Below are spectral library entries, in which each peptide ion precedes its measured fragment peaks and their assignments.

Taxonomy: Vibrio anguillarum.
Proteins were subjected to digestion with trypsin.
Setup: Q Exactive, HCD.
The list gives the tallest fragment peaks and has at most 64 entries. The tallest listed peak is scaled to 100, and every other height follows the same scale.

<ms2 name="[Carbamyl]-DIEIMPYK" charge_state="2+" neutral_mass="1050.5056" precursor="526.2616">
<mz_values>84.045 84.081 86.097 88.040 91.985 102.055 104.053 115.087 120.081 129.102 130.065 130.086 131.045 136.076 141.102 143.082 143.118 147.113 159.040 183.113 183.149 201.106 201.124 215.139 226.119 227.103 229.119 233.129 243.134 244.129 261.124 272.124 310.176 401.167 407.229 538.271 651.356 780.394</mz_values>
<intensity_values>3 6 100 7 5 5 6 2 4 6 3 5 8 5 1 2 1 13 5 2 1 2 21 5 1 2 2 8 8 1 6 5 6 3 20 4 2 2</intensity_values>
<ann>"imm. E-H2O" "imm. K-NH3" "imm. L/I" "imm. D" "" "imm. E" "imm. M" "" "" "y1-H2O" "" "y1-NH3" "a1" "imm. Y" "" "" "" "y1" "b1" "" "" "" "" "int. IE-CO" "" "" "" "" "int. IE" "a2" "y4-NH3^2+" "b2" "y2" "b3" "y3" "y4" "y5" "y6"</ann>
</ms2>
Confidence: highly likely

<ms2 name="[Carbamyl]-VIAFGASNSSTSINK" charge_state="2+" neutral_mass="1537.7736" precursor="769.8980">
<mz_values>110.072 115.087 120.081 124.112 129.102 130.086 133.043 136.076 143.082 143.118 147.113 155.081 157.134 159.076 169.134 173.129 175.119 183.113 185.129 191.118 198.124 199.108 200.139 201.124 205.097 209.092 213.087 213.160 217.137 219.113 226.119 227.103 228.134 228.171 230.113 244.129 245.093 253.093 256.166 258.109 261.156 271.177 276.134 287.055 297.155 298.140 299.172 307.143 316.150 327.203 370.245 461.272 467.174 474.271 531.292 538.212 562.319 649.354 675.270 736.386 937.459 1065.517 1141.649 1212.590</mz_values>
<intensity_values>41 29 39 5 20 8 3 5 34 4 13 3 5 3 32 15 4 3 6 7 4 11 7 7 6 4 5 5 19 3 15 11 5 6 3 4 3 5 100 3 18 4 7 7 4 6 5 5 5 59 3 7 5 3 5 4 4 4 3 4 6 12 3 5</intensity_values>
<ann>"" "a1" "imm. F" "" "y1-H2O" "y1-NH3" "" "" "b1" "" "y1" "" "int. IA-CO" "int. AS" "" "int. SI-CO" "" "int. SI-H2O" "int. IA" "int. AF-CO" "" "" "int. IN-CO" "int. SI" "int. FG" "" "" "" "" "int. AF" "" "" "int. IN" "a2" "" "y2-NH3" "" "" "b2" "" "y2" "" "int. AFG" "" "" "" "" "" "" "b3" "" "y4" "" "b4" "b5" "" "y5" "y6" "" "y7" "y9" "y11" "" "y12"</ann>
</ms2>
Confidence: highly likely

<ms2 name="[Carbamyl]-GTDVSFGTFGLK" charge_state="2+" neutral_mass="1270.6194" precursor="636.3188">
<mz_values>91.983 101.035 101.071 102.055 104.053 109.029 110.072 113.071 120.081 129.102 130.087 136.076 141.066 143.118 147.113 156.077 157.134 159.077 169.134 171.077 174.088 175.119 184.072 184.108 185.129 185.165 187.108 187.144 191.118 199.072 202.082 207.113 210.025 215.139 217.082 228.098 230.113 235.108 242.150 256.093 260.197 271.104 274.104 287.055 288.134 288.203 299.099 306.145 317.109 317.219 327.167 355.162 370.172 388.183 416.178 464.287 467.190 565.336 613.368 622.356 769.424 838.445 856.457 955.527</mz_values>
<intensity_values>5 18 5 7 7 5 12 10 61 31 14 20 17 5 27 12 7 7 4 4 4 13 24 10 7 4 18 14 4 12 9 9 5 7 13 6 4 6 6 48 10 11 10 7 4 6 100 5 44 26 10 4 7 5 7 16 5 4 7 23 16 4 43 7</intensity_values>
<ann>"" "b1" "" "" "" "" "" "" "imm. F" "y1-H2O" "y1-NH3" "" "int. GT-H2O" "" "y1" "" "" "int. GT" "" "" "a2" "" "b2-H2O" "" "" "" "int. VS" "" "" "int. TD-H2O" "b2" "int. SF-CO" "" "" "int. TD" "" "" "int. SF" "" "" "y2" "" "" "" "int. FGT-H2O" "" "b3-H2O" "int. FGT" "b3" "y3" "" "" "" "a4" "b4" "y4" "" "y5" "" "y6" "y7" "y8-H2O" "y8" "y9"</ann>
</ms2>
Confidence: highly likely